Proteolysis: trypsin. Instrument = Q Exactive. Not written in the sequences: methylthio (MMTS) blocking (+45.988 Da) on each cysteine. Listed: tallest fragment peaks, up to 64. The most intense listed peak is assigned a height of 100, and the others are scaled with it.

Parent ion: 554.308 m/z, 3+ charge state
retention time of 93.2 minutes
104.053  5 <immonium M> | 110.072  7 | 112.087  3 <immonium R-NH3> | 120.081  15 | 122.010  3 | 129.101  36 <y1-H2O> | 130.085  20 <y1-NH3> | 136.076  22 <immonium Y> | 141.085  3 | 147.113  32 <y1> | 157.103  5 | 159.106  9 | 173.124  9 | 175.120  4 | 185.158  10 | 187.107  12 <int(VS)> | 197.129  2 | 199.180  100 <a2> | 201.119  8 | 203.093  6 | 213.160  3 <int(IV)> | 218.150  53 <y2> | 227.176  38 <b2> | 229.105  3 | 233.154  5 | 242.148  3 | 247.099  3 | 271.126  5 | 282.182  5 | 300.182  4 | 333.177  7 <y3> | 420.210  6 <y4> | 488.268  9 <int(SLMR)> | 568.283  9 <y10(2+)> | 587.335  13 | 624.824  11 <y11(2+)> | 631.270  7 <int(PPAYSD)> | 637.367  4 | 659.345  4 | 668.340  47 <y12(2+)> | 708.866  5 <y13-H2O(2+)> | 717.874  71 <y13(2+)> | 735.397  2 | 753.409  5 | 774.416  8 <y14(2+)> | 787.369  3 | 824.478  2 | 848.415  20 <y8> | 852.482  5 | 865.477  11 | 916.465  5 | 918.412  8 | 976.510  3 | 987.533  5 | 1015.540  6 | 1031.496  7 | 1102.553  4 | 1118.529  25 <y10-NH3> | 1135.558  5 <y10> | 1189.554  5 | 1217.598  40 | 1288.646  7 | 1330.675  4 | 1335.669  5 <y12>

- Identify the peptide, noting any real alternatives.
  1. LIVSLMRPPAYSDAK, probability 0.99

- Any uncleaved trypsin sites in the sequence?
  The peptide contains none.

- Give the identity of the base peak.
  The peak at m/z 199.180 belongs to a2, i.e. the first 2 residues (LI), charge 1+, minus CO.

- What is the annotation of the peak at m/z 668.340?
  m/z 668.340 represents y12(2+), namely the last 12 residues (SLMRPPAYSDAK), charge 2+.

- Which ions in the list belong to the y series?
  y1, y2, y3, y4, y8, y10, y11, y12, y13 and y14.